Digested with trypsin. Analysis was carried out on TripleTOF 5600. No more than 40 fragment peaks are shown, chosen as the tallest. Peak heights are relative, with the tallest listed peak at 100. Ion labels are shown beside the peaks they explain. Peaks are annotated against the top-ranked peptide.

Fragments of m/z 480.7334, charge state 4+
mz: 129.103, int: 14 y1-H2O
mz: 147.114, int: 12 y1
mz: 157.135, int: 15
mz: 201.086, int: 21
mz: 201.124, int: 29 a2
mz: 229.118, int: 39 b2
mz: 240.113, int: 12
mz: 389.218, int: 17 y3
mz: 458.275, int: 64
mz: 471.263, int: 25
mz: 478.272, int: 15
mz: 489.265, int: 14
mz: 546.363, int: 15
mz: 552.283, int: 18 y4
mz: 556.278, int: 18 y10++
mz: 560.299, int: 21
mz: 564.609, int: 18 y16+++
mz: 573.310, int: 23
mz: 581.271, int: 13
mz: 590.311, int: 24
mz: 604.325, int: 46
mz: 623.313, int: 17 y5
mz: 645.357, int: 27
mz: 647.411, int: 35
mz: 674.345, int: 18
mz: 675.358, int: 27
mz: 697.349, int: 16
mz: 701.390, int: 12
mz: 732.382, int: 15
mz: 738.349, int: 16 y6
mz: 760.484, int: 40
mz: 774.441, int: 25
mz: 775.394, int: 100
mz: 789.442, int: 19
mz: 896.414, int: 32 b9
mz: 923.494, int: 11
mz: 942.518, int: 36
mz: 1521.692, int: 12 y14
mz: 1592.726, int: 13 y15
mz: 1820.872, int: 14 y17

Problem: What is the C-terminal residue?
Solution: Lysine, i.e. K.

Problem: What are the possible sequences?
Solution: VEVAGHTDSKGTDAYNQK
ID confidence: confident
Also possible: nothing close

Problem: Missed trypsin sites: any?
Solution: 1 altogether: after K10.

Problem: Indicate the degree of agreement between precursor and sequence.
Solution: A theoretical m/z of 480.7328 puts the error at +1.3 ppm.

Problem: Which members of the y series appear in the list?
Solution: y1, y3, y4, y5, y6, y10, y14, y15, y16 and y17.